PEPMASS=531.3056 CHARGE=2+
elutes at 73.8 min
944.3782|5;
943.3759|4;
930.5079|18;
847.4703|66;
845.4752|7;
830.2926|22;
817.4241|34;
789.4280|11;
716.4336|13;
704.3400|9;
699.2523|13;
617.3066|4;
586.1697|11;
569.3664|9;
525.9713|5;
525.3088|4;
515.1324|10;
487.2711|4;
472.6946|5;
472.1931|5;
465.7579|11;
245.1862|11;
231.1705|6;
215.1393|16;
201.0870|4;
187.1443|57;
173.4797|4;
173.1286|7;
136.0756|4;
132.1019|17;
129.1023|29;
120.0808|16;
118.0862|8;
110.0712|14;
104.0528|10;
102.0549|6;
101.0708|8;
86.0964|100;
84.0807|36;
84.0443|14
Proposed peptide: TIMDRSIIL (99%)
Elemental formula: C46H84N12O14S; Calculated monoisotopic mass: 1060.5951 Da; Share of listed intensity explained: 59%; Backbone bonds with an ion: 6 of 8; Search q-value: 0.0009; Protein match: Ubiquitin conjugation factor E4 B (UBE4B, O95155); Order not shown by the fragments: T1-I2, D4-R5
Ions assigned:
ion	m/z
y1	132.1019
y2	245.1862
y6	716.4336
y7	847.4703
b2	215.1393
b5	617.3066
b6	704.3400
b7	817.4241
b8	930.5079
b8++	465.7579
a2	187.1443
a7	789.4280
L/I immonium	86.0964
M immonium	104.0528

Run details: The sample originates from Homo sapiens. Experimental condition: run type: fraction series; strain: SK-N-MC expressing HLA-A*02:01; material: cells; health: Ewing sarcoma; treatment: interferon gamma; dose: 100 IU/mL; time: 24 h; extract: HLA class I peptides (bb7.2 immunoprecipitation); fraction: 5. The peptides were not produced by a protease digestion step. The instrument was Orbitrap Fusion, and the fragmentation method was HCD.